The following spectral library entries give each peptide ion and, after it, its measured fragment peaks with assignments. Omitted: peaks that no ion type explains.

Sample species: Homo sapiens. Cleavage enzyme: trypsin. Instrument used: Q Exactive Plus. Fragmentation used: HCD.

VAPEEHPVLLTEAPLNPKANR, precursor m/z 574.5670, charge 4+
169.133 7 int(PV-CO)
171.112 48 b2
197.128 14 int(PV)
227.103 7 int(PE)
231.097 18 int(TE)
293.176 26 y5 2+
310.212 23 int(PVL)
325.186 23 int(PLN)
350.198 14 y6 2+
356.144 12 int(PEE)
455.266 95 y8 2+
490.784 53 y9 2+
493.202 45 int(PEEH)
546.300 14 y10-H2O 2+
555.306 32 y10 2+
585.345 76 y5
605.828 63 y11 2+
662.376 26 y12 2+
689.321 29 int(PEEHPV)
699.389 40 y6
709.049 50 y19 3+
718.909 24 y13 2+
812.478 24 y7
816.976 22 y15 2+
817.479 27 y15 2+ iso1
909.524 100 y8
980.559 23 y9
1109.600 13 y10
1210.644 15 y11
Estimated confidence: confident, 99%